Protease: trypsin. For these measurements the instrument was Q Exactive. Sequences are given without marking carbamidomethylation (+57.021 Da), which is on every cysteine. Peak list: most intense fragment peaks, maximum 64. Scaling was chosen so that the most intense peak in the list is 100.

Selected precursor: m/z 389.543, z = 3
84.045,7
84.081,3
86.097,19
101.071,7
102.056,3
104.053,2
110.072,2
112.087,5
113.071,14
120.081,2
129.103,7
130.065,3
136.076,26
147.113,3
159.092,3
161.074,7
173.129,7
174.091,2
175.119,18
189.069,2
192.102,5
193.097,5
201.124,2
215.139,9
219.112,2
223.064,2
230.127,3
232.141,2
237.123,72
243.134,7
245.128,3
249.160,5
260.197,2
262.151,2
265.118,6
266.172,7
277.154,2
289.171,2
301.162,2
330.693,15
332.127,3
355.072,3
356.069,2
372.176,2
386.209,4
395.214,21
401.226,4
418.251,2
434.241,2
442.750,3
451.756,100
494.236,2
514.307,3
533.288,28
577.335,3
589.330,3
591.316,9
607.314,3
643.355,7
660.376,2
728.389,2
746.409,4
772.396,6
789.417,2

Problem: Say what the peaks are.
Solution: 451.756 (y7++) | 237.123 (a2+) | 533.288 (y8++) | 136.076 (imm(Y)) | 395.214 (y6++) | 86.097 (imm(L/I)) | 175.119 (y1+) | 330.693 (y5++) | 215.139 (LE-CO internal) | 243.134 (LE internal) | 266.172 (y4++) | 84.045 (imm(E-H2O)) | 643.355 (y5-NH3+) | 173.129 (LS-CO internal) | 265.118 (b2+) | 772.396 (y6-NH3+) | 249.160 (YL-CO internal) | 112.087 (imm(R-NH3)) | 386.209 (y6-H2O++) | 401.226 (y3-NH3+) | 514.307 (y4-NH3+) | 442.750 (y7-H2O++) | 102.056 (imm(E)) | 372.176 (LEE internal) | 660.376 (y5+) | 277.154 (YL internal) | 418.251 (y3+) | 789.417 (y6+) | 201.124 (LS internal)

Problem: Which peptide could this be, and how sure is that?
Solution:
#1 TYLEELSRR, 99%